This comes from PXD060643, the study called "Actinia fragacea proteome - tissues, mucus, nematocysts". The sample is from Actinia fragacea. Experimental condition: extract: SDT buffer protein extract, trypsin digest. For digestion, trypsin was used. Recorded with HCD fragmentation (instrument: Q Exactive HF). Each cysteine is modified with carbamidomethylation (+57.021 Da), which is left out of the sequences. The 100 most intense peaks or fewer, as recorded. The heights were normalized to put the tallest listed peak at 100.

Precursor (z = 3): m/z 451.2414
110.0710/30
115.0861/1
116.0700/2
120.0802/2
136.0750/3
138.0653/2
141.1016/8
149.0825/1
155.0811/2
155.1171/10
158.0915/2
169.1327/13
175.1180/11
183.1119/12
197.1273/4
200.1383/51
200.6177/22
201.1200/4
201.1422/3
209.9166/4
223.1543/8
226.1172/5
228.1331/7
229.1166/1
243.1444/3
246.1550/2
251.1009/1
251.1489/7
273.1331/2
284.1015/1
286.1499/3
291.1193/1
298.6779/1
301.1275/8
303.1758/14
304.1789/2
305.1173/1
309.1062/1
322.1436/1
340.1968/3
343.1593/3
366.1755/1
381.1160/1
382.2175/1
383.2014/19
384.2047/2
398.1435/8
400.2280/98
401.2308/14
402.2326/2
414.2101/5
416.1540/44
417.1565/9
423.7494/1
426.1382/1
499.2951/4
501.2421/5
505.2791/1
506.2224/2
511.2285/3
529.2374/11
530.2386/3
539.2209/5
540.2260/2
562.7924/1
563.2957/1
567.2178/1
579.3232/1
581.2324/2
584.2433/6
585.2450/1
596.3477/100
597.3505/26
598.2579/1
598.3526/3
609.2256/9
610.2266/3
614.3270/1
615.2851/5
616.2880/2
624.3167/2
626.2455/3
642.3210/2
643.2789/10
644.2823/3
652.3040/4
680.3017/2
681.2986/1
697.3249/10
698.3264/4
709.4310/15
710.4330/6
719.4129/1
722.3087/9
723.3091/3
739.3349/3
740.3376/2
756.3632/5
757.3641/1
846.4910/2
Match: NIDYHIPVPGAR - secure
Modified residues: none; Mass error: -1.5 ppm; Matched intensity: 81%; Backbone bonds with an ion: 10 of 11; Source protein: beta-N-acetylhexosaminidase (LOC116300351, A0A6P8IF06); Residues: 792-803; Observed mass: 1350.702 Da; Cleavage: one end was not made by the enzyme
Matched peaks:
Imm-H	110.0710
Imm-Y	136.0750
internal-PG	155.0811
y1-NH3	158.0915
internal-PV-CO	169.1327
y1	175.1180
internal-PV	197.1273
a2	200.1383
y4++	200.6177
y4++ 13C	201.1200
a2 13C	201.1422
internal-HI-CO	223.1543
internal-PGA	226.1172
b2	228.1331
internal-ID	229.1166
y2	246.1550
internal-HI	251.1489
internal-YH-CO	273.1331
y3-NH3	286.1499
y6++	298.6779
internal-YH	301.1275
y3	303.1758
y3 13C	304.1789
b5++	322.1436
b3	343.1593
y4-H2O	382.2175
y4-NH3	383.2014
y4-NH3 13C	384.2047
y4	400.2280
y4 13C	401.2308
y4 13C2	402.2326
internal-YHI	414.2101
internal-DYH	416.1540
internal-DYH 13C	417.1565
y8++	423.7494
y5	499.2951
y9++	505.2791
b4	506.2224
internal-IDYH	529.2374
internal-IDYH 13C	530.2386
y10++	562.7924
y10++ 13C	563.2957
y6-NH3	579.3232
y6	596.3477
y6 13C	597.3505
y6 13C2	598.3526
a5	615.2851
a5 13C	616.2880
b5	643.2789
b5 13C	644.2823
y7	709.4310
y7 13C	710.4330
b6-NH3	739.3349
b6-NH3 13C	740.3376
b6	756.3632
b6 13C	757.3641
y8	846.4910